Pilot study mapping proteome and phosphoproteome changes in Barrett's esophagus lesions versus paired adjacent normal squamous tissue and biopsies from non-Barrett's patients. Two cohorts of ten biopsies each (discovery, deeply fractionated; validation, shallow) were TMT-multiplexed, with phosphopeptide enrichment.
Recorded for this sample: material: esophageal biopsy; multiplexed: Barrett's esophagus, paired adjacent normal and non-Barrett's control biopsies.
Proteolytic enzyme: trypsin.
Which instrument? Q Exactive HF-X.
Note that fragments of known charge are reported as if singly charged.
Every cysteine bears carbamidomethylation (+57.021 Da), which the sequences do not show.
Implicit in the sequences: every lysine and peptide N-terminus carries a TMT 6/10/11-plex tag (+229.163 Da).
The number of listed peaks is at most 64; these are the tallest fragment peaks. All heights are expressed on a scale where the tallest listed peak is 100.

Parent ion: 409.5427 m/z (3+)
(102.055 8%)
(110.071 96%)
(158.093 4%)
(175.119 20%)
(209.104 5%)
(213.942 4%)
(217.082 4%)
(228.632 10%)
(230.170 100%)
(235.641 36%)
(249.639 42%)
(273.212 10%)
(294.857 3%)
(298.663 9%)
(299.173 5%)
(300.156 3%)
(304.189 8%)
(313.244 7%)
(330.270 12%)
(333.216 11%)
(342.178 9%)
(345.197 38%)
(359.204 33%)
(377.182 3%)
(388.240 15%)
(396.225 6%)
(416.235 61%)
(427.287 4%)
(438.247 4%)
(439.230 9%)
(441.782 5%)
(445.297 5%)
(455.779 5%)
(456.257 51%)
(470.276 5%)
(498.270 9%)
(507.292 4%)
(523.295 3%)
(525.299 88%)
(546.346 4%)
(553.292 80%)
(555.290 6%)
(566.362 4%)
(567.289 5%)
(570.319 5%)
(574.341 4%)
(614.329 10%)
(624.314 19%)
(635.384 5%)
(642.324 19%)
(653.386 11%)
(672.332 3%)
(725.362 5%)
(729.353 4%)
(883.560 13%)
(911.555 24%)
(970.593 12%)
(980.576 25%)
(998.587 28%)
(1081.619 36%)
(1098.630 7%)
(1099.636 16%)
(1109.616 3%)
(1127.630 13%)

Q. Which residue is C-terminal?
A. Arginine, symbol R.

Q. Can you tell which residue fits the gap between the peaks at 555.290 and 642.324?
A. With a residue mass of 87.032, serine (S) matches the gap of 87.034.

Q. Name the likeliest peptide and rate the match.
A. MHGSEPPSR [99%]

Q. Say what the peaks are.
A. 230.170 intact tag | 110.071 imm(H) | 456.257 y4 | 249.639 b2^2 | 359.204 y3 | 175.119 y1 | 642.324 b4 | 624.314 b4-18 | 333.216 a1 | 228.632 y4^2 | 614.329 a4 | 439.230 y4-17 | 342.178 y3-17 | 498.270 b2 | 102.055 imm(E) | 555.290 b3 | 567.289 y5-18 | 470.276 a2 | 438.247 y4-18 | 158.093 y1-17 | 729.353 y7 | 672.332 y6 | 377.182 b5-18^2

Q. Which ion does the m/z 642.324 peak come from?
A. m/z 642.324 is b4: the first 4 residues (MHGS), charge 1+.

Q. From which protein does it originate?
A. WAS/WASL-interacting protein family member 2 (WIPF2, Q8TF74), residues 348 to 356.

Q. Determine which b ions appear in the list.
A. b2, b3 and b4.